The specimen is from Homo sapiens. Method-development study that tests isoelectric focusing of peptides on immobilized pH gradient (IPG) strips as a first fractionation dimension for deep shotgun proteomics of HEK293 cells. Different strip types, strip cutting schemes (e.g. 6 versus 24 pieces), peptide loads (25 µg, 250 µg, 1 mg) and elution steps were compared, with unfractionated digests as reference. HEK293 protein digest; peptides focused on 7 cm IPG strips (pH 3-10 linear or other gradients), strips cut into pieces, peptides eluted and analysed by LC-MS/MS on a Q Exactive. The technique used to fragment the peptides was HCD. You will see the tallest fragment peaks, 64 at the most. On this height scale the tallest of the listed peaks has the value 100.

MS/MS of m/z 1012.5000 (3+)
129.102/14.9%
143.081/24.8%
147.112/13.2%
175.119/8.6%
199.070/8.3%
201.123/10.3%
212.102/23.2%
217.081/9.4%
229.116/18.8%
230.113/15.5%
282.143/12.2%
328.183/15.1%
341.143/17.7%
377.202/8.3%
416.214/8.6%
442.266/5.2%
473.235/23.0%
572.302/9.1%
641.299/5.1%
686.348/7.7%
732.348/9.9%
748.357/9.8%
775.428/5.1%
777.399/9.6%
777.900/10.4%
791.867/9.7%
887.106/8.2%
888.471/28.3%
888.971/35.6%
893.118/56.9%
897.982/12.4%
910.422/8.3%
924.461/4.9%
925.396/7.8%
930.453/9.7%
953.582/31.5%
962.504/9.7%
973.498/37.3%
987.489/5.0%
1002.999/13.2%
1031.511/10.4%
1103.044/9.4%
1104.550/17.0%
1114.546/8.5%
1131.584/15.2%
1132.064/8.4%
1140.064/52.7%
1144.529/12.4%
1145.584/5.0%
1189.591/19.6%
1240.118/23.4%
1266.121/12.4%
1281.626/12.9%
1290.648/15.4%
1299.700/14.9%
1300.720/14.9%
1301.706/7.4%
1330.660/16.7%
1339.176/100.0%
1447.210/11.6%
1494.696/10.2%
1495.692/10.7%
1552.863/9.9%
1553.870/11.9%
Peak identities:
129.102  y1-H2O
143.081  b1
147.112  y1
199.070  SE-H2O internal
201.123  TV internal
212.102  b2-H2O
217.081  SE internal
230.113  b2
341.143  b3-H2O
416.214  y4
473.235  y5
572.302  y6
641.299  y12++
686.348  y7
893.118  y26+++
910.422  y9
973.498  y19++
1104.550  y21++
1140.064  y22++
1144.529  y11
1240.118  y24++
1281.626  y25-H2O++
1290.648  y25++
1330.660  y26-NH3++
1339.176  y26++
1447.210  y28++
Peptide matches: {"[Carbamyl]-VSEPTTVAFDVRPGGVVHSFSHNVGPGDK": 0.99}
Calculated mass: 3034.4897 Da; Error: -3.8 ppm; Species: Homo sapiens; Precursor neutral mass: 3034.478 Da; Stretches of unproven order: T6-V7, F9-D10, V11-V17, S19-F20, S21-H22, P26-D28